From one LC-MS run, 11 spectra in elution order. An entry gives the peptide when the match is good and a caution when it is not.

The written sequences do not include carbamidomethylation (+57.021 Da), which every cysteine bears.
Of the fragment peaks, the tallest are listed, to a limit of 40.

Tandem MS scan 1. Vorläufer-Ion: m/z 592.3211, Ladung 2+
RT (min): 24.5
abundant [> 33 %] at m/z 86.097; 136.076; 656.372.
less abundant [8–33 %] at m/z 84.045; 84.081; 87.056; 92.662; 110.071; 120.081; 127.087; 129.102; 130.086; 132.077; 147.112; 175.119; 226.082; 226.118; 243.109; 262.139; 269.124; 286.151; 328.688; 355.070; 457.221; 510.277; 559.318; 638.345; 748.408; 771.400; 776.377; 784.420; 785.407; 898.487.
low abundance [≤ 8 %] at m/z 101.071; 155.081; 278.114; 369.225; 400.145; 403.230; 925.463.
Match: NK[+43.0058]LFQPTHR
Confidence: 0.70
Lower-ranked matches: [+43.0058]-NKLFQPTHR, probability 0.15
Fragment assignments for the first candidate: 86.097 -> L/I immonium; 110.071 -> H immonium; 175.119 -> y1; 898.487 -> y7; 510.277 -> y4; 785.407 -> y6; 87.056 -> a1; 269.124 -> b2-17; 84.045 -> Q-17 immonium; 286.151 -> b2; 638.345 -> y5; 120.081 -> F immonium; 101.071 -> Q immonium

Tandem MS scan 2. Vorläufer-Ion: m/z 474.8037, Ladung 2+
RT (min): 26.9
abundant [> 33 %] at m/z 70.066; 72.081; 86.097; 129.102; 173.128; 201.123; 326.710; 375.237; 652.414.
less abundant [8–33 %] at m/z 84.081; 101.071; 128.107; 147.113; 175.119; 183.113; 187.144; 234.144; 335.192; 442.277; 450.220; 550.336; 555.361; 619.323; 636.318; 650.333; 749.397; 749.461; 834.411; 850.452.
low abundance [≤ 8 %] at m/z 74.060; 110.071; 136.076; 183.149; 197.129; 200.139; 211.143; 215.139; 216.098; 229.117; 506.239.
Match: AKPPLGPLR
Confidence: 0.99
Lower-ranked matches: none
Cleavage: one end was not made by the enzyme
Fragment assignments: 375.237 -> y7^2; 86.097 -> L/I immonium; 70.066 -> P immonium; 326.710 -> y6^2; 652.414 -> y6; 749.461 -> y7; 175.119 -> y1; 183.113 -> b2-17; 442.277 -> y4; 555.361 -> y5; 84.081 -> K-17 immonium; 183.149 -> PL-28 internal; 211.143 -> PL internal; 200.139 -> b2

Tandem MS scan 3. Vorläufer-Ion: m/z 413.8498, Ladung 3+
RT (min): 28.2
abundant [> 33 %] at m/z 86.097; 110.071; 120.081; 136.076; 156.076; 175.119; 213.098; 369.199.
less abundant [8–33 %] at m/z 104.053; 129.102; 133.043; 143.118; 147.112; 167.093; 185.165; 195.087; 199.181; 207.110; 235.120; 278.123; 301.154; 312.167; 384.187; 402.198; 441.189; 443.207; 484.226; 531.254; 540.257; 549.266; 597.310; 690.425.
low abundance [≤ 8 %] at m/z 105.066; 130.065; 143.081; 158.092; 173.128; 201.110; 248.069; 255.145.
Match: MDLENSFQASP picked at isotope +1
Confidence: 0.60
Lower-ranked matches: none
Fragment assignments: 120.081 -> F immonium; 86.097 -> L/I immonium; 384.187 -> y4-18; 402.198 -> y4; 104.053 -> M immonium; 549.266 -> y5; 531.254 -> y5-18

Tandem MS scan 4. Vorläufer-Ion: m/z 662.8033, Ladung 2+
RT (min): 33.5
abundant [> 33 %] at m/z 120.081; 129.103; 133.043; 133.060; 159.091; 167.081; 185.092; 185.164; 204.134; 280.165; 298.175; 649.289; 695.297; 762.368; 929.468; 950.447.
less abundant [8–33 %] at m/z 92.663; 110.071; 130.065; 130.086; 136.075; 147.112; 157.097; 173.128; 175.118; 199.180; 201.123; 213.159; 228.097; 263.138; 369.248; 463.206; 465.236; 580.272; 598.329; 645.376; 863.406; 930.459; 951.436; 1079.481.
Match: SGTESTLWQCR
Confidence: 0.99
Lower-ranked matches: none
Cleavage: one end was not made by the enzyme
Fragment assignments: 159.091 -> W immonium; 950.447 -> y7; 649.289 -> y4; 762.368 -> y5; 133.043 -> C(cam) immonium; 463.206 -> y3; 175.118 -> y1; 1079.481 -> y8; 228.097 -> b3-18

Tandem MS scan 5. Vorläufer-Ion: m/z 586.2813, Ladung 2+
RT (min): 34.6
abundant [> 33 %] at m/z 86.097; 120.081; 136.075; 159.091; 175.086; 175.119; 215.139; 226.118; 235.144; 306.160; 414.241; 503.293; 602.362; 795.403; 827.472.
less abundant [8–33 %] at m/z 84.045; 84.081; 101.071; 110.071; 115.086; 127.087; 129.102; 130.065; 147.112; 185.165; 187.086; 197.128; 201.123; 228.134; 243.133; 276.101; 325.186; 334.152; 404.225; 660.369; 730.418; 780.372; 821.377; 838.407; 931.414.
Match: not identified

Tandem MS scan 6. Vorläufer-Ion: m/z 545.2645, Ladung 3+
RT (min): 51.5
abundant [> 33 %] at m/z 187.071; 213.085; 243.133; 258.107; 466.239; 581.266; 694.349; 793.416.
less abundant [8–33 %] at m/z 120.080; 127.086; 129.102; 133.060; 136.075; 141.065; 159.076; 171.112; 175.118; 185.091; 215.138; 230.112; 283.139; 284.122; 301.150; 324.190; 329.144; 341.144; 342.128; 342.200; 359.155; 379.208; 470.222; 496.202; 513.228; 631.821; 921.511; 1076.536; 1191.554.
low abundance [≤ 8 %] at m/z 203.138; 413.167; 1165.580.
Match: no reliable match

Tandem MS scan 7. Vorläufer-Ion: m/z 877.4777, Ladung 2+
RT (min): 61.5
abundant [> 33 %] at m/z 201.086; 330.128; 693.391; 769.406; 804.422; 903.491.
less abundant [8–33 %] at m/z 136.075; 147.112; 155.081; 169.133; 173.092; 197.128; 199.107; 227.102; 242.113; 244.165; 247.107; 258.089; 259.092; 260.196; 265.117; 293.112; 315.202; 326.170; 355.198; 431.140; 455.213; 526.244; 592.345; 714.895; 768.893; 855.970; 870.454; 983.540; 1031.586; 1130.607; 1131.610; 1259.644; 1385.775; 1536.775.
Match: [+43.0058]-VPEPGSIKVPDQGFIK
Confidence: 0.20
Lower-ranked matches: VPEPGSIK[+43.0058]VPDQGFIK, probability 0.05
Fragment assignments for the first candidate: 804.422 -> y7; 693.391 -> y13^2; 903.491 -> y8; 592.345 -> y5; 1385.775 -> y13; 1031.586 -> y9; 242.113 -> PGS internal; 147.112 -> y1; 355.198 -> PGSI internal; 260.196 -> y2

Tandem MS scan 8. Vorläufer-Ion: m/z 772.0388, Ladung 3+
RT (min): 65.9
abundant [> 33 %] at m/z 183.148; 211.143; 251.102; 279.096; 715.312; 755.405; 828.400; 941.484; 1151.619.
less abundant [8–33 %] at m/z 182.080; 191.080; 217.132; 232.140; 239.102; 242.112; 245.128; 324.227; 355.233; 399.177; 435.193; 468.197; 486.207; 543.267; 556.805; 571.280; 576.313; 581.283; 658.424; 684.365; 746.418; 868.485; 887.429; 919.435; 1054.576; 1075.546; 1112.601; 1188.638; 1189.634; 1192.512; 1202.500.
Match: [+43.0058]-AHFSISNSAEDPFIAIHAESK
Confidence: 0.35
Lower-ranked matches: none
Fragment assignments: 755.405 -> y7; 571.280 -> y5; 1112.601 -> y10; 868.485 -> y8; 684.365 -> y6; 581.283 -> b5-18; 486.207 -> b4; 1202.500 -> b11; 399.177 -> b3; 468.197 -> b4-18; 556.805 -> y10^2; 435.193 -> b8-18^2

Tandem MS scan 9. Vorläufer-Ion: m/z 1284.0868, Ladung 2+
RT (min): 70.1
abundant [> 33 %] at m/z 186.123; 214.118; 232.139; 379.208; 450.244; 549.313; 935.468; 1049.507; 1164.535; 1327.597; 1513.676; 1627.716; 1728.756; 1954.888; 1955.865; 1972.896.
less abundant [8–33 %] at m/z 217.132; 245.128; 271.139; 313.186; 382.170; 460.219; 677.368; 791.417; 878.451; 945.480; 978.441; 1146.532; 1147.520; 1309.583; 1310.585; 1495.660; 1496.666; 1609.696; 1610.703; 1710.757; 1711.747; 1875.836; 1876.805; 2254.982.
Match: no confident match

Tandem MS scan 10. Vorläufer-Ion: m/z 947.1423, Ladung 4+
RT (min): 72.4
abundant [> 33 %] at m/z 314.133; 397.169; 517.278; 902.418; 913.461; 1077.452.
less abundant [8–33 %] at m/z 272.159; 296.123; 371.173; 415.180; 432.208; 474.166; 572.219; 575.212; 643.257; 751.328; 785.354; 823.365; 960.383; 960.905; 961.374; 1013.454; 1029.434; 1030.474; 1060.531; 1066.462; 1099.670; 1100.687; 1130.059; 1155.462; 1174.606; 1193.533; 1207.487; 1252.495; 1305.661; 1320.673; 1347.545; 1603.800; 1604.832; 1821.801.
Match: TPDTCPLFCDFYN[+0.9840]PHGGCEWHYQPCGAPCLK
Confidence: 0.50
Lower-ranked matches: TPDTCPLFCDFYNPHGGCEWHYQPCGAPCLK picked at isotope +1, probability 0.35
Fragment assignments for the first candidate: 902.418 -> y8; 517.278 -> y4; 397.169 -> b4-18; 1077.452 -> y18^2; 314.133 -> b3; 575.212 -> b5; 1193.533 -> y10; 296.123 -> b3-18; 415.180 -> b4; 1013.454 -> y9-17; 371.173 -> CPL internal; 1030.474 -> y9; 785.354 -> b7; 823.365 -> y13^2; 474.166 -> PDTC internal; 1347.545 -> y22^2

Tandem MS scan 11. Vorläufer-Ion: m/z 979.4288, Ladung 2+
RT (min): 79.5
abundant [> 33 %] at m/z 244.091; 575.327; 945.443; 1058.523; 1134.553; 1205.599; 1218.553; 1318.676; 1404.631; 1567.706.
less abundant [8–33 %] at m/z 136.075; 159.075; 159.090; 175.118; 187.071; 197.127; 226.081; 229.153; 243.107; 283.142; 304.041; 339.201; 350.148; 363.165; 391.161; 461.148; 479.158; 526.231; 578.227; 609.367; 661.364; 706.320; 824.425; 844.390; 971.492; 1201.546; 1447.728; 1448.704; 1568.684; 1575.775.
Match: DAGFYWCLTN[-17.0265]GDTLWR
Confidence: 0.70
Lower-ranked matches: none
Fragment assignments: 1218.553 -> y10; 1404.631 -> y11; 945.443 -> y8; 1058.523 -> y9; 244.091 -> b3; 1567.706 -> y12; 575.327 -> y4; 363.165 -> a4; 187.071 -> b2; 175.118 -> y1; 136.075 -> Y immonium; 159.090 -> W immonium; 391.161 -> b4; 844.390 -> y7; 350.148 -> YW internal; 159.075 -> a2; 226.081 -> b3-18

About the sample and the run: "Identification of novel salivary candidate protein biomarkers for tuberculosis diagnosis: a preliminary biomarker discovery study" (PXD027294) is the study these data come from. Organism of origin: Homo sapiens. Salivary proteins methanol/chloroform precipitated, FASP trypsin digestion, C18 desalting; nanoLC C18 (60 min 6-40% acetonitrile gradient) on Q Exactive Orbitrap, top-10 data-dependent acquisition, positive mode. Recorded for this sample: material: saliva. Protease: trypsin. Tandem mass spectra were obtained on Q Exactive by means of HCD fragmentation.